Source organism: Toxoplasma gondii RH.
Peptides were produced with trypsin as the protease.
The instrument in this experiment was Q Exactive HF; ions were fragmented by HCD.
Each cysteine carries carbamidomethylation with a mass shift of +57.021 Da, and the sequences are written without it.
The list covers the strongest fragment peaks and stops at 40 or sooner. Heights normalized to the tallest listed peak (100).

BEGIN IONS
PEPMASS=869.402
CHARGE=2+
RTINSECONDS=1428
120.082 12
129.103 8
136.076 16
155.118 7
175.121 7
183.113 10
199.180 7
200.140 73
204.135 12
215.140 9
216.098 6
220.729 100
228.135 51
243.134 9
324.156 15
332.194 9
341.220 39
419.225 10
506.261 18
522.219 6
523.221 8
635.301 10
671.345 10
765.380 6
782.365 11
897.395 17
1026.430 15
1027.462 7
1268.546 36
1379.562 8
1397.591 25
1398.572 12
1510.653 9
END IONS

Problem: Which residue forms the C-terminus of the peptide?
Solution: Lysine (K)

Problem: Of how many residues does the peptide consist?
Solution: It contains 17 residues.

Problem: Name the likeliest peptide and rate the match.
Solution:
* NLLEGGQEDFESSGAGK [high, 99%]

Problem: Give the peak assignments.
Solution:
immonium F 120.082
y1-H2O+ 129.103
a2+ 200.140
y2+ 204.135
int LE-CO 215.140
int SGA 216.098
b2+ 228.135
int LE 243.134
y4+ 332.194
b3+ 341.220
y5+ 419.225
y6+ 506.261
y7+ 635.301
y8+ 782.365
y9+ 897.395
y10+ 1026.430
y13+ 1268.546
y14-H2O+ 1379.562
y14+ 1397.591
y15+ 1510.653

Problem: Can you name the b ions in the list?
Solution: b2 and b3.

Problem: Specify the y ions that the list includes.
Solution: y2, y4, y5, y6, y7, y8, y9, y10, y13, y14 and y15.

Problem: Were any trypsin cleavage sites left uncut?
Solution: The peptide contains none.

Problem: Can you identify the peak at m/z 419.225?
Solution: The m/z 419.225 peak is y5+, meaning the last 5 residues (SGAGK), charge 1+.